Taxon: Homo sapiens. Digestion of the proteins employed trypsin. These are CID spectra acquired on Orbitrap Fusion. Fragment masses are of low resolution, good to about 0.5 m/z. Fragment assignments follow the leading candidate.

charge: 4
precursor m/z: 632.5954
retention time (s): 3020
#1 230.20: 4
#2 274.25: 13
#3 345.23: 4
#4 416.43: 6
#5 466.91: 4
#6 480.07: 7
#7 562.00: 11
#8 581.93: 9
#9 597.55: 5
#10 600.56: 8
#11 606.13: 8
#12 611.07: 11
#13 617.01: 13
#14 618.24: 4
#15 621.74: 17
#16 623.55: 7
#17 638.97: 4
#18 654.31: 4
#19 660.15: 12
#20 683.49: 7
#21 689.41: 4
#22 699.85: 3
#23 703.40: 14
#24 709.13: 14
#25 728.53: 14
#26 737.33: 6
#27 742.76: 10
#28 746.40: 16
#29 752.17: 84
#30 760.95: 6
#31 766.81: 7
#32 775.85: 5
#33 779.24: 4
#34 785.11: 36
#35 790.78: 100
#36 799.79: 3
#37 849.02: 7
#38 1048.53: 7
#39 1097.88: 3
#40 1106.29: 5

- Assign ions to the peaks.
  274.25 is y(2)+ +VR | 562.00 is y(7)++ | 683.49 is y(9)++ +NE | 849.02 is y(12)++ +TTE | 728.53 is y(14)+++ +K[TMT6plex]E | 345.23 is b(1)+ +[TMT6plex]-D | 416.43 is b(3)++ +K[TMT6plex]E | 466.91 is b(4)++ +T | 581.93 is b(6)++ +TE | 638.97 is b(7)++ +N | 703.40 is b(8)++ +E | 660.15 is b(11)+++ +NTK[TMT6plex] | 709.13 is b(12)+++ +F | 752.17 is b(13)+++ +E | 785.11 is b(14)+++ +V | 746.40 is b(13)-H2O+++ or b(13)-NH3+++

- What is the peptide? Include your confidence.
  1. [TMT6plex]-DK[TMT6plex]ETTENENTK[TMT6plex]FEVR, secure, 99%

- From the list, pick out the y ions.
  y2, y7, y9, y12 and y14.

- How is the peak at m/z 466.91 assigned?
  You are looking at b(4)++ at m/z 466.91, which corresponds to the first 4 residues (DKET), charge 2+.

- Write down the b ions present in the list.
  b1, b3, b4, b6, b7, b8, b11, b12, b13 and b14.

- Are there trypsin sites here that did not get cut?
  After K2 and K11; 2 in total.